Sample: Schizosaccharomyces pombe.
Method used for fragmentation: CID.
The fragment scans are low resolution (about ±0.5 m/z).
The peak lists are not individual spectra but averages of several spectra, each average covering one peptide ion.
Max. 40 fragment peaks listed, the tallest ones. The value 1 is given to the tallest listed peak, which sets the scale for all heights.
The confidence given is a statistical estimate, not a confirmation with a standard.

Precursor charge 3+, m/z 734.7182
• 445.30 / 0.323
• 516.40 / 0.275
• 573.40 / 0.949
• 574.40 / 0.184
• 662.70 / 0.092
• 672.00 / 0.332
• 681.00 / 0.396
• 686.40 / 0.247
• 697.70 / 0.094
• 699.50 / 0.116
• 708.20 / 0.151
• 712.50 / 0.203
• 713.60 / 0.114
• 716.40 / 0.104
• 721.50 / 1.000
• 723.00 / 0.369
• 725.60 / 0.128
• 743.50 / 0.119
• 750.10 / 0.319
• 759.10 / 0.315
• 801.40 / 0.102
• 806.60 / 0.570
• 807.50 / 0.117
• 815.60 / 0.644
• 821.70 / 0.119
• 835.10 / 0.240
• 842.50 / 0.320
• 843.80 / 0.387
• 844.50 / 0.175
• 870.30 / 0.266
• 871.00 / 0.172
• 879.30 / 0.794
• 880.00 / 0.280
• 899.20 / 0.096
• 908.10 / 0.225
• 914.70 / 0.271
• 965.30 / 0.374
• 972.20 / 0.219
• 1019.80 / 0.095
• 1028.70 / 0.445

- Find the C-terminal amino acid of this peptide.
  Lysine, i.e. K.

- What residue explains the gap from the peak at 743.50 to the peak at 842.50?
  The two peaks differ by 99.00; this matches valine (V), residue mass 99.07.

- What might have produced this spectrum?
  SGETADTFISHLTVGIGAGQLK - very strong

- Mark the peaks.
  445.30 → y4
516.40 → y5
573.40 → y6
574.40 → y6 13C
672.00 → b13-18^2+
681.00 → b13^2+
686.40 → y7
697.70 → y14^2+
721.50 → b14-18^2+
743.50 → y8
759.10 → b15^2+
806.60 → b16-18^2+
815.60 → b16^2+
821.70 → y16^2+
835.10 → b17-18^2+
842.50 → y9
843.80 → b17^2+
879.30 → y17^2+ or b18^2+
899.20 → b19-18^2+
908.10 → b19^2+
914.70 → y18^2+
965.30 → y19^2+
972.20 → b20^2+
1028.70 → b21^2+

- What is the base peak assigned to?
  Peak m/z 721.50 -> b14-18^2+: the first 14 residues (SGETADTFISHLTV), charge 2+ after loss of water.